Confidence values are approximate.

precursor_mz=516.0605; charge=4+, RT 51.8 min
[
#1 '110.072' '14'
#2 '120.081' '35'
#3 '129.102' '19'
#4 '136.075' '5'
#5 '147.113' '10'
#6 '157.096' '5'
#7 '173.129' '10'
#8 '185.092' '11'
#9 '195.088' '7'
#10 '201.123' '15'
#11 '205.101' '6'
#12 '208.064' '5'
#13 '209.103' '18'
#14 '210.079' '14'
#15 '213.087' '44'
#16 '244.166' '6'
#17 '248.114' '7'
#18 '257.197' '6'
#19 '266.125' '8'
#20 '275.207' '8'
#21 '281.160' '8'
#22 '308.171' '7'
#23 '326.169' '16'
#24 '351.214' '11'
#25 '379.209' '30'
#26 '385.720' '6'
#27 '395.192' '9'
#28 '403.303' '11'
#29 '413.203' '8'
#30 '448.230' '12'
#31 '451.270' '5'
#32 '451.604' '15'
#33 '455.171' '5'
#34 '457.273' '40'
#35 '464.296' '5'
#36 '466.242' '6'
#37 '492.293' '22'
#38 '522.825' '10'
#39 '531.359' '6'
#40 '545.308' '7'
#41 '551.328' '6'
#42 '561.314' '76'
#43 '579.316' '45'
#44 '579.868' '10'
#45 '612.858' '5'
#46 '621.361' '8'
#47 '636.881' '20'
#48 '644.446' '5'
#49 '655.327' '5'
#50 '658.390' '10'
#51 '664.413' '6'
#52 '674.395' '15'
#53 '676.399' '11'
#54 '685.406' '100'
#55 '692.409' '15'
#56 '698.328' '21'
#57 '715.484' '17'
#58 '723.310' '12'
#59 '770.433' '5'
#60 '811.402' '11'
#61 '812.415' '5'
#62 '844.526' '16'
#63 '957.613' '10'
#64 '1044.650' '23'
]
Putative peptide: HAGLLSLPDISLEALQKKK, 0.90
Modified residues: none
Monoisotopic mass: 2060.1994 Da
Precursor error: +6.5 ppm
Matched intensity: 69%
Bond coverage: 15 of 18
Protein match: Interferon-inducible GTPase 5 (IRGC, Q6NXR0)
Species: Homo sapiens
Observed mass: 2060.213 Da
Fragment ions: {"685.406": "y12++", "561.314": "b6-H2O", "213.087": "int PD", "457.273": "y12+++", "379.209": "b4", "1044.650": "y9", "492.293": "b5", "636.881": "y11++", "129.102": "y1-H2O", "209.103": "b2", "715.484": "y6", "844.526": "y7", "326.169": "int LPD", "692.409": "b7", "201.123": "int LS", "674.395": "b7-H2O", "110.072": "Imm-H", "185.092": "int PD-CO", "351.214": "a4", "676.399": "y12-H2O++", "403.303": "y3", "522.825": "y9++", "957.613": "y8", "147.113": "y1", "173.129": "int LS-CO", "281.160": "b6-H2O++", "266.125": "b3", "275.207": "y2", "413.203": "int SLPD", "248.114": "b3-H2O", "531.359": "y4", "257.197": "y2-H2O", "664.413": "a7", "644.446": "y5", "464.296": "a5", "655.327": "int PDISLE"}

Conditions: In terms of species, the sample is from Homo sapiens. The protease here was trypsin. How were the ions fragmented? By HCD.